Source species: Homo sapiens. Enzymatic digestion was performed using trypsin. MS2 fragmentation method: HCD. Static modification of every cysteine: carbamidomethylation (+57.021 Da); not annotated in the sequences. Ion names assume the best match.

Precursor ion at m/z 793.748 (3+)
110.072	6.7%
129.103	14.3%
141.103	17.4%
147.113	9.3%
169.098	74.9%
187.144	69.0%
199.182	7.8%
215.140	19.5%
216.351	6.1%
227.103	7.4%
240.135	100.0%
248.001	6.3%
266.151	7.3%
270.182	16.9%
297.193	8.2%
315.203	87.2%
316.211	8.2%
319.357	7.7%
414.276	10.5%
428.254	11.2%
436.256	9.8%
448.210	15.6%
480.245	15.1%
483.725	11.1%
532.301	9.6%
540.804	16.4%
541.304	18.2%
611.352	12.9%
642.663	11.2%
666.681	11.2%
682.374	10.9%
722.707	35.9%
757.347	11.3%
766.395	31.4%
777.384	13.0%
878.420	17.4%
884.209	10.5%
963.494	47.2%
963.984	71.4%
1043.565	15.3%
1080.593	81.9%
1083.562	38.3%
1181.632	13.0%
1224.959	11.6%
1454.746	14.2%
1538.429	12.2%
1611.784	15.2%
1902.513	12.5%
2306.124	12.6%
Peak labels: 110.072: imm(H), 129.103: y1-H2O, 147.113: y1, 187.144: a2, 215.140: b2, 240.135: int. PAA, 297.193: y3-H2O, 315.203: y3, 414.276: y4, 436.256: b5-H2O, 540.804: y10 2+, 541.304: y10 2+ isotope, 682.374: y6, 766.395: y7-NH3, 963.494: y19 2+, 1080.593: y10, 1181.632: y11, 1454.746: y14
Assignment: TLPAAPASTN(deam)TTATPSLTHMVPAK
P(correct): 0.90
PTMs: deamidation on N10 | Molecular formula: C103H171N27O35S | Explained intensity: 51% | Source protein: Phosphatase and actin regulator 4 (PHACTR4, Q8IZ21) | Neutral mass: 2378.222 Da | Residues the ladder does not order: T1-L2, P3-A5, P6-N10, T11-A13, P15-T18, H19-M20, P22-A23